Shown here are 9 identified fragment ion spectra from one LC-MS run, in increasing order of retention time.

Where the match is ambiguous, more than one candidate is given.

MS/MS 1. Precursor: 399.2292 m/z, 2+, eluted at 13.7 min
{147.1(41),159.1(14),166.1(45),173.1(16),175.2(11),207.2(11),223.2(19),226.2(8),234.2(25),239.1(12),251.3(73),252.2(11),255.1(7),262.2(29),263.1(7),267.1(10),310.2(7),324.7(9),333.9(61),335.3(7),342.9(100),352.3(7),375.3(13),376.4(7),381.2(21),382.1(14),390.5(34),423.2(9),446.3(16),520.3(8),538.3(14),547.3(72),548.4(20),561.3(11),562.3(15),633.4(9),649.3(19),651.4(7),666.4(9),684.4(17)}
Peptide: IHTALDK (99%)
Annotation:
ion	m/z
y1	147.1
y2	262.2
y3	375.3
y4	446.3
y5	547.3
y6	684.4
y6^2	342.9
b2	251.3
b3	352.3
b4	423.2
b6	651.4
y6-18	666.4
b3-17	335.3
b6-18	633.4
a2	223.2
precursor-18^2	390.5
y5 isotope	548.4

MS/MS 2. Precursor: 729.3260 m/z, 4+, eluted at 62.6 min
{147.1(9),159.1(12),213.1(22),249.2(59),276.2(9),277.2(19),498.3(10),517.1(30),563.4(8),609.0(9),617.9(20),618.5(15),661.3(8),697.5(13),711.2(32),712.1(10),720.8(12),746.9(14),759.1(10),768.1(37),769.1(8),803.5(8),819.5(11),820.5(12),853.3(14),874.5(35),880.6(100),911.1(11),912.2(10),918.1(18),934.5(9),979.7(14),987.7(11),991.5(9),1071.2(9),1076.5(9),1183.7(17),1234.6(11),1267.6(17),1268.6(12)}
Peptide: YLSGSHESYADGINWGTGQGHHYSYK (90%)
Annotation:
ion	m/z
y1	147.1
y5	697.5
y9	1076.5
y11	1234.6
y11^2	617.9
y12^2	711.2
y13^2	768.1
y15^2	853.3
y19^2	1071.2
y21^3	803.5
b2	277.2
b12	1267.6
y13-18^2	759.1
a2	249.2
immonium W	159.1
b12 isotope	1268.6

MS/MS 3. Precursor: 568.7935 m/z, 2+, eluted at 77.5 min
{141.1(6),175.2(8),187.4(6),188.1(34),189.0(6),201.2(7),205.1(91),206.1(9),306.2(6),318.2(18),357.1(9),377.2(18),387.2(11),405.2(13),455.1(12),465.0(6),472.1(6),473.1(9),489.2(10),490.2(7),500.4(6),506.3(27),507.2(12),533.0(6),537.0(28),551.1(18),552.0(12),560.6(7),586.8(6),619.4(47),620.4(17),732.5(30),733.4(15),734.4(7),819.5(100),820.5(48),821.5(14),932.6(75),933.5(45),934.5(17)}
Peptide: GM(+15.99)ISLLEAMR (99%)
Annotation:
ion	m/z
y1	175.2
y2	306.2
y3	377.2
y4	506.3
y5	619.4
y6	732.5
y7	819.5
y8	932.6
b2	205.1
b3	318.2
b4	405.2
y4-17	489.2
b4-18	387.2
b5-18	500.4
y4 isotope	507.2
y5 isotope	620.4
y6 isotope	733.4
y7 isotope	820.5
y8 isotope	933.5

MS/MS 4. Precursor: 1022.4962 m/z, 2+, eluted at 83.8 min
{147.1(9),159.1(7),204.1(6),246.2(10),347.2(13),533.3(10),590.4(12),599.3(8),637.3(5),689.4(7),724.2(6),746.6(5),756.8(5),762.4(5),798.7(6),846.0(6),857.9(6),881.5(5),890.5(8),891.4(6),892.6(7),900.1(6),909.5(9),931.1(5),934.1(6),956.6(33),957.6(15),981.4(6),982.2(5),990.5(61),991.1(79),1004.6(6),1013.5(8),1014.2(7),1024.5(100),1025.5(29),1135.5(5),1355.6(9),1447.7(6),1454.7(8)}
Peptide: ALREEYFDPSM(+15.99)VGWTVK (99%)
Annotation:
ion	m/z
y1	147.1
y2	246.2
y3	347.2
y4	533.3
y5	590.4
y6	689.4
y10	1135.5
b5	599.3
b6	762.4
b7	909.5
b8	1024.5
b11	1355.6
b12	1454.7
b15^2	900.1
b7-17	892.6
a7	881.5
precursor-18^2	1013.5
immonium W	159.1
b8 isotope	1025.5

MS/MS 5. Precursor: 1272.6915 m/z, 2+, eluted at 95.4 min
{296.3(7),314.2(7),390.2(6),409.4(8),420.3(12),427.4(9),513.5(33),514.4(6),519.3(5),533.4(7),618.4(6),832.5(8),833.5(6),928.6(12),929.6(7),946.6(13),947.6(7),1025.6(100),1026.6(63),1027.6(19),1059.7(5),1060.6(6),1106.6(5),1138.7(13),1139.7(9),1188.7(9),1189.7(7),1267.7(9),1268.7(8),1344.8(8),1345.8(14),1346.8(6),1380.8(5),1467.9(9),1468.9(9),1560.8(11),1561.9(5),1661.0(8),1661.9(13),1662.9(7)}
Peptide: LVTLLSGSLTSQGVELNADILGTDK (90%)
Annotation:
ion	m/z
y4	420.3
y5	533.4
y8	832.5
y9	946.6
y10	1059.7
y11	1188.7
y13	1344.8
y16	1661.0
b3	314.2
b4	427.4
y9-18	928.6
b3-18	296.3
b4-18	409.4
b15-18	1467.9
y9 isotope	947.6
y11 isotope	1189.7

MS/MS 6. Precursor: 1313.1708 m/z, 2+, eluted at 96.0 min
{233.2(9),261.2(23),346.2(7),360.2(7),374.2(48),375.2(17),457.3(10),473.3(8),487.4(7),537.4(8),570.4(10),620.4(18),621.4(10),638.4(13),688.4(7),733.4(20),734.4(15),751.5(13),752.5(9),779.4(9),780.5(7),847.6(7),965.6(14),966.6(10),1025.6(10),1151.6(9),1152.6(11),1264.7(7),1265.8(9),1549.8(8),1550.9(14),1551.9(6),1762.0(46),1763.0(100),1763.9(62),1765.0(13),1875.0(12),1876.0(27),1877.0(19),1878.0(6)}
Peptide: M(+15.99)LIYTILPDGEVIADSVNFEIEK (99%)
Annotation:
ion	m/z
y6	779.4
y8	965.6
y10	1151.6
y11	1264.7
y14	1549.8
y16	1762.0
y17	1875.0
b2	261.2
b3	374.2
b4	537.4
b5	638.4
b6	751.5
b5-18	620.4
b6-18	733.4
b7-17	847.6
a2	233.2
a3	346.2
b3 isotope	375.2
b5-18 isotope	621.4
y8 isotope	966.6

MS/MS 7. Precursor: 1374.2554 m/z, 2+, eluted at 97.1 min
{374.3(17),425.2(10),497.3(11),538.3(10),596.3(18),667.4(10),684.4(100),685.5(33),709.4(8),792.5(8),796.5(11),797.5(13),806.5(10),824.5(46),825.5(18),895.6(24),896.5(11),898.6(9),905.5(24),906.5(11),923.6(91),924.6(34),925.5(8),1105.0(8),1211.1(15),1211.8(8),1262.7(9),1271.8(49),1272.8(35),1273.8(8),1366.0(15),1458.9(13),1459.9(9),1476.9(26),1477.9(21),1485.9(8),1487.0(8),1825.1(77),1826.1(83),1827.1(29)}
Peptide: LTLPDFHVPEITIPEFTIPNVNLK (90%)
Annotation:
ion	m/z
y3	374.3
y6	684.4
y7	797.5
y8	898.6
y11	1271.8
y13	1485.9
y16	1825.1
y19^2	1105.0
y21^2	1211.1
b4	425.2
b7	824.5
b8	923.6
b11	1262.7
b13	1476.9
y6-17	667.4
b7-18	806.5
b8-18	905.5
b13-18	1458.9
a7	796.5
a8	895.6
y6 isotope	685.5
b7 isotope	825.5
b8-18 isotope	906.5
b8 isotope	924.6
y11 isotope	1272.8
b13-18 isotope	1459.9
b13 isotope	1477.9
y13 isotope	1487.0
y16 isotope	1826.1

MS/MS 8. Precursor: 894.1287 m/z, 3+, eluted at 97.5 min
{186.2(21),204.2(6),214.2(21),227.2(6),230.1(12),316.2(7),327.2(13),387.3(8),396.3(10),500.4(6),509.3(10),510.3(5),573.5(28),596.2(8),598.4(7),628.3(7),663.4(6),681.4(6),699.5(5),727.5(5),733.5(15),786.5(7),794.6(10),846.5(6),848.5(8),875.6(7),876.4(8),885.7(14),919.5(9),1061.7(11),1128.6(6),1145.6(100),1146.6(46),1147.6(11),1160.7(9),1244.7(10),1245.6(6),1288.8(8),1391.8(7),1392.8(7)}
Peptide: NVLSIATITFTQFVPEATEEEVNK (90%)
Annotation:
ion	m/z
y7	848.5
y8	919.5
y10	1145.6
y10^2	573.5
y11	1244.7
y12	1391.8
b2	214.2
b3	327.2
b6	598.4
b7	699.5
y10-17	1128.6
y15-18^2	875.6
b4-18	396.3
b5-18	509.3
b7-18	681.4
b8-18	794.6
a2	186.2
a9	885.7
y10 isotope	1146.6
y11 isotope	1245.6
y12 isotope	1392.8

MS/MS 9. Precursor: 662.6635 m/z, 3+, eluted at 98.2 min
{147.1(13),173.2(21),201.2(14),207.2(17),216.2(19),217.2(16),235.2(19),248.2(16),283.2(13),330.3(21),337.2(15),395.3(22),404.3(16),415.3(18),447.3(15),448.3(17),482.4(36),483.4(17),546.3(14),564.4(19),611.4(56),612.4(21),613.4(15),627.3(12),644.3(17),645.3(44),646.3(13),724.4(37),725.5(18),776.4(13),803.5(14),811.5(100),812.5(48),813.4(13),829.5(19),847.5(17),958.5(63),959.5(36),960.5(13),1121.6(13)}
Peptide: FSLESLTSYFSIESFTK (99%)
Annotation:
ion	m/z
y1	147.1
y2	248.2
y3	395.3
y4	482.4
y5	611.4
y6	724.4
y7	811.5
y8	958.5
y9	1121.6
b2	235.2
b5	564.4
b3-18	330.3
b5-18	546.3
b8-18	847.5
a2	207.2
y5 isotope	612.4
y6 isotope	725.5
y7 isotope	812.5
y8 isotope	959.5

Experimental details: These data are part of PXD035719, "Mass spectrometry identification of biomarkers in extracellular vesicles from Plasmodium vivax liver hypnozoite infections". Conditions of this sample: material: plasma extracellular vesicles. The sample was digested using trypsin. Recorded with HCD fragmentation (instrument: Orbitrap Fusion Lumos). MS2 resolution: low (0.5 m/z tolerance).